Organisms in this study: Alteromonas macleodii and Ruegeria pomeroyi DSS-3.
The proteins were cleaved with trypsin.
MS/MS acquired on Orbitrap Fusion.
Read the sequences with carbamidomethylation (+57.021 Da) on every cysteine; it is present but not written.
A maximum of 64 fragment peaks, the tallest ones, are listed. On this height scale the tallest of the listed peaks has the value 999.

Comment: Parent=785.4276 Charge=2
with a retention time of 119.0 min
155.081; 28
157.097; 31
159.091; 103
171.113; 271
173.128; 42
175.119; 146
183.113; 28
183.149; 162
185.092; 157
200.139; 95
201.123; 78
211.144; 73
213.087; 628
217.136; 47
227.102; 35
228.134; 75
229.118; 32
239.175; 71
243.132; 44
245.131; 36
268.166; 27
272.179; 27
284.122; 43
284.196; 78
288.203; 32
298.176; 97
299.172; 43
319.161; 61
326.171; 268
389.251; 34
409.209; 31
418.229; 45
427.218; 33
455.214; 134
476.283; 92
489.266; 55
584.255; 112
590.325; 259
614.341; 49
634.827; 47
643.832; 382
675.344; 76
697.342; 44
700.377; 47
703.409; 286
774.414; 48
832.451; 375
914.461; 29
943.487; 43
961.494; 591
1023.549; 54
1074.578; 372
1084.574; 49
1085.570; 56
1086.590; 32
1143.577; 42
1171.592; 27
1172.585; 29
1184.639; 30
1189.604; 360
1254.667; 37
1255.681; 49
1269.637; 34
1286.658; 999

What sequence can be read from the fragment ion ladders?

Precursor m/z 785.4276, charge 2+, neutral mass 1568.841 Da.

y-ion ladder, read starting at the C-terminus, from H2O plus a proton (19.018):
y1 175.119: +156.101 = R
y2 288.203: +113.084 = L/I
y3 389.251: +101.048 = T
y4 476.283: +87.032 = S
y5 590.325: +114.042 = N
y6 703.409: +113.084 = L/I
y7 832.451: +129.042 = E
y8 961.494: +129.043 = E
y9 1074.578: +113.084 = L/I
y10 1189.604: +115.026 = D
y11 1286.658: +97.054 = P
End of the y ladder to MH+: 283.19 = a gap, not read here

From the N-terminus, the b series, with one proton (1.007) as its origin:
b2 171.113: +170.106 = a gap that could be A + V, or G + L/I
b3 284.196: +113.083 = L/I

Putting the steps together: <gap 170.106>LPDLEELNSTLR. This is not a full sequence. L = Leu or Ile.

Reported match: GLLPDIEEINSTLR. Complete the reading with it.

GL weighs 170.106, for the gap of 170.106.
The peptide's calculated mass is 1568.841 Da.

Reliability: 0.99
Fragment assignments: {"175.119": "y1", "288.203": "y2", "389.251": "y3", "476.283": "y4", "590.325": "y5", "703.409": "y6", "832.451": "y7", "961.494": "y8", "1074.578": "y9", "1189.604": "y10", "1286.658": "y11", "643.832": "y11 2+", "700.377": "y12 2+", "171.113": "b2", "284.196": "b3", "943.487": "y8-H2O", "1171.592": "y10-H2O", "1172.585": "y10-NH3", "1269.637": "y11-NH3", "634.827": "y11-H2O 2+", "183.149": "internal LP-CO", "185.092": "internal PD-CO", "200.139": "internal IN-CO", "201.123": "internal DI-CO", "211.144": "internal LP", "213.087": "internal PD", "228.134": "internal IN", "229.118": "internal DI", "243.132": "internal IE", "326.171": "internal LPD", "455.214": "internal PDIE", "584.255": "internal PDIEE", "697.342": "internal PDIEEI"}